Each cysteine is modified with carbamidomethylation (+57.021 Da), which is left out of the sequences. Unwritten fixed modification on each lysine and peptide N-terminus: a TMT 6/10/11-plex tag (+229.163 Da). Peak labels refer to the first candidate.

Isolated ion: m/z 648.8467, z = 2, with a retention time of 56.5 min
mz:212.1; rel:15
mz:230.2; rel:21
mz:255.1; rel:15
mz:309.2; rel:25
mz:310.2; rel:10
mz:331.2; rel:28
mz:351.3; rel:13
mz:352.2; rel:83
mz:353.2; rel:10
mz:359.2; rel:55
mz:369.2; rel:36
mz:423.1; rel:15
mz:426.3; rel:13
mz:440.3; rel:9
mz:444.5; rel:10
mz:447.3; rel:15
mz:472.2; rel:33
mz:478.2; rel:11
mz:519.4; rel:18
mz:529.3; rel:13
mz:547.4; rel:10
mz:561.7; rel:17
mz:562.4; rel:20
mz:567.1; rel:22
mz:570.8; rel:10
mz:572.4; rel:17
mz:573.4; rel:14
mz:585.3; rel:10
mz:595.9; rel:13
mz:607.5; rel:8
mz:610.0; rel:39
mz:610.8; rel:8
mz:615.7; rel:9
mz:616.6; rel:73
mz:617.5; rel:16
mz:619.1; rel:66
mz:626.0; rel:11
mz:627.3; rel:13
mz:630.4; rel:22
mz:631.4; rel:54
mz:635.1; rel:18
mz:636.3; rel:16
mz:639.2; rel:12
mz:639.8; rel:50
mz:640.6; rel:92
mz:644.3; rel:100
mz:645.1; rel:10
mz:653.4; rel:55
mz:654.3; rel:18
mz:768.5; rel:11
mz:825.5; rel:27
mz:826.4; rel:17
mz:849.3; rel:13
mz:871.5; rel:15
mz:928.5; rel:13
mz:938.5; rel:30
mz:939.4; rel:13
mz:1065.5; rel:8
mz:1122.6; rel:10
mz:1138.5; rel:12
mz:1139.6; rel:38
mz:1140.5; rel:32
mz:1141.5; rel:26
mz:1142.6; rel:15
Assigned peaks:
a1+ 331.2
y3-NH3+ 352.2
y3-NH3+ M+1 353.2
b1+ 359.2
y3+ 369.2
y4+ 426.3
b2+ 472.2
b3+ 529.3
precursor-H2O++ 639.8
b4+ 644.3
b4+ M+1 645.1
y6+ 653.4
y6+ M+1 654.3
y7+ 768.5
y8+ 825.5
y8+ M+1 826.4
b6+ 871.5
b7+ 928.5
y9+ 938.5
y9+ M+1 939.4
b8+ 1065.5
b9+ 1122.6
Candidates:
1. ELGDVQGHGR (99%)
PTMs: only the fixed ones
Molecular formula: C51[13C]4H90N17[15N]O18
Theoretical neutral mass: 1295.6785 Da
Precursor error: +0.3 ppm
Intensity explained: 42%
Protein: Cytospin-B (SPECC1, Q5M775)
Protein's organism: Homo sapiens
Observed mass: 1295.679 Da
Residues whose order the peaks leave open: V5-Q6

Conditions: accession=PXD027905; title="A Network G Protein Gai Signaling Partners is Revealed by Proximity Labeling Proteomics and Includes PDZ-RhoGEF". The sample was obtained from Homo sapiens. Proteins were subjected to digestion with trypsin. Tandem mass spectra were obtained on Orbitrap Fusion by means of CID fragmentation. MS2 resolution: low (0.5 m/z tolerance).